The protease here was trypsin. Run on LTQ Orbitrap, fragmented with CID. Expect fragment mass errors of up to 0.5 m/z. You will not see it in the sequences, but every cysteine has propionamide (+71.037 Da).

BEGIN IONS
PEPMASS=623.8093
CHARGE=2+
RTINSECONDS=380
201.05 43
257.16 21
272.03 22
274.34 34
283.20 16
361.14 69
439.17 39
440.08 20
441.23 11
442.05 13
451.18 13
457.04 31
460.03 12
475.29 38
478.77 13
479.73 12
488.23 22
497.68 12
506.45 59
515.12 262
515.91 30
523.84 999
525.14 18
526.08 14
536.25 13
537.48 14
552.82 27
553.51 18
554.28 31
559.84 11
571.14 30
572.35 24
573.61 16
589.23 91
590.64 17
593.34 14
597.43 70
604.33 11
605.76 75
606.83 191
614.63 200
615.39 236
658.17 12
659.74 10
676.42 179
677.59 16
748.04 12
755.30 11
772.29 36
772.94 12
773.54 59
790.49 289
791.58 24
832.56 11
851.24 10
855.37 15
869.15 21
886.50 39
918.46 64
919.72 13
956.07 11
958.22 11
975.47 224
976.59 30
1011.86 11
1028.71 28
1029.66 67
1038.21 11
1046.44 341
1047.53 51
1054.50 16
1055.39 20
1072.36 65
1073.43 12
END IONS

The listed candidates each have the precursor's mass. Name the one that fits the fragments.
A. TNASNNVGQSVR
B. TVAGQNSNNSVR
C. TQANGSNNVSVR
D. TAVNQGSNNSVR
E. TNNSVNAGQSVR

Chosen: B (TVAGQNSNNSVR). Per candidate, the matched b and y ions number 7 for A, 21 for B, 7 for C, 15 for D and 6 for E.

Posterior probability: 99%
Ions assigned: 201.05 b2; 257.16 y2-NH3; 272.03 b3; 274.34 y2; 361.14 y3; 439.17 b5-H2O; 475.29 y4; 488.23 y9^2; 523.84 y10^2; 554.28 b6-NH3; 589.23 y5; 614.63 p-H2O^2; 676.42 y6; 677.59 y6 iso1; 790.49 y7; 791.58 y7 iso1; 886.50 b9; 918.46 y8; 975.47 y9; 976.59 y9 iso1; 1046.44 y10; 1047.53 y10 iso1; 1055.39 b11-NH3; 1072.36 b11; 1073.43 b11 iso1